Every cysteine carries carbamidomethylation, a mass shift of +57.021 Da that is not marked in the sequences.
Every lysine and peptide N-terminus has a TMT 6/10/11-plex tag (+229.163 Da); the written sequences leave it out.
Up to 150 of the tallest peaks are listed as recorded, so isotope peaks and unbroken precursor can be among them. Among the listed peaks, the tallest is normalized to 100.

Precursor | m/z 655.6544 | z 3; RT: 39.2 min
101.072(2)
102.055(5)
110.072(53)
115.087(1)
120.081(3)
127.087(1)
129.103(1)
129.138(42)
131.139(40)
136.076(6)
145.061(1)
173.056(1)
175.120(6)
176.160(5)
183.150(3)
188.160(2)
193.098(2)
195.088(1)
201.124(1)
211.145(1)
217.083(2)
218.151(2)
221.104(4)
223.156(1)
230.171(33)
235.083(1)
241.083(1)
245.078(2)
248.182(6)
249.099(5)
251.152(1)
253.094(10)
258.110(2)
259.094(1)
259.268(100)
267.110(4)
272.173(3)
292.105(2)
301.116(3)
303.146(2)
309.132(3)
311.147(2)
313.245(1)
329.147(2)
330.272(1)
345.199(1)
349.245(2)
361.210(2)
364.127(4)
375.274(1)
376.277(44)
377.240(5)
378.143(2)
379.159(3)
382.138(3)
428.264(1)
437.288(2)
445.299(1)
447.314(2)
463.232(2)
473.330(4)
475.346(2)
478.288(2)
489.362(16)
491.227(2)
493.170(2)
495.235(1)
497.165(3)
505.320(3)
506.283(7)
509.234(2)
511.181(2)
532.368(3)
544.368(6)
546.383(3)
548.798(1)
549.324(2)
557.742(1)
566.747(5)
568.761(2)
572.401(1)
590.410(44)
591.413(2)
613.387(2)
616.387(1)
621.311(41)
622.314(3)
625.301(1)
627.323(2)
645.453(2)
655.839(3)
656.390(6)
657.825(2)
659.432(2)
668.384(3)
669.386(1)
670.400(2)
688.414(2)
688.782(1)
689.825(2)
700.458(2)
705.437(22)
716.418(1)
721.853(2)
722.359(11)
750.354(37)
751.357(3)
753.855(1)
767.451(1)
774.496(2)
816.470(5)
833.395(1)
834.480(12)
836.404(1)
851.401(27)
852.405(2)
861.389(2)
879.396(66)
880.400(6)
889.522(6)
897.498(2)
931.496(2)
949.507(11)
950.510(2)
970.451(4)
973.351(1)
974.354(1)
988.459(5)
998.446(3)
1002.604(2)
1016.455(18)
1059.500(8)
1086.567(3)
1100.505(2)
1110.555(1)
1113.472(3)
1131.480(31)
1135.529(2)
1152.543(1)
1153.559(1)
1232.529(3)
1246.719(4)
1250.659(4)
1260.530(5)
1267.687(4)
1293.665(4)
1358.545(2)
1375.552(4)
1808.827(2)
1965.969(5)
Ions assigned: y1 +K (376.277), y2 +I (489.362), y3 +T (590.410), y4 +D (705.437), y5 +E (834.480), y6 +D (949.507), y7 +H (1086.567), b1 +F (377.240), b2 +E (506.283), b3 +D (621.311), b4 +E (750.354), b5 +E (879.396), b6 +H (1016.455), b7 +D (1131.480), b8 +E (1260.530), b9 +D (1375.552), y3-H2O (572.401), y4-NH3 (688.414), y5-H2O (816.470), y6-H2O (931.496), b5-H2O (861.389), b6-H2O (998.446), b7-H2O (1113.472), a1 (349.245), a2 (478.288), a4 (722.359), a5 (851.401), a6 (988.459), a8 (1232.529), DT internal (217.083), EE-H2O internal (241.083), ED internal (245.078), EH-H2O internal (249.099), HD internal (253.094), EE internal (259.094), EH internal (267.110), EHD-H2O internal (364.127), EHD internal (382.138), HDED internal (497.165), DEEH internal (511.181), imm E (102.055), imm H (110.072), imm F (120.081), cleaved tag (230.171), reporter ion (129.138), reporter ion (131.139), y3+i (591.413), b3+i (622.314), b4+i (751.357), a5+i (852.405), b5+i (880.400), y6+i (950.510)
ID: FEDEEHDEDTIK
Confidence: confident, 99%
Modifications: only the fixed ones; Formula: C79[13C]8H131N17[15N]2O32; Cleavages seen: 11 of 11; Protein's organism: Bacillus subtilis; Precursor neutral mass: 1963.941 Da

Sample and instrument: The biological source of the sample is Bacillus subtilis PY79. Recorded for this sample: strain: PY79; material: mature spores; extract: high pH reversed-phase peptide fraction; fraction: 1. Enzyme: trypsin. The instrument was Orbitrap Fusion.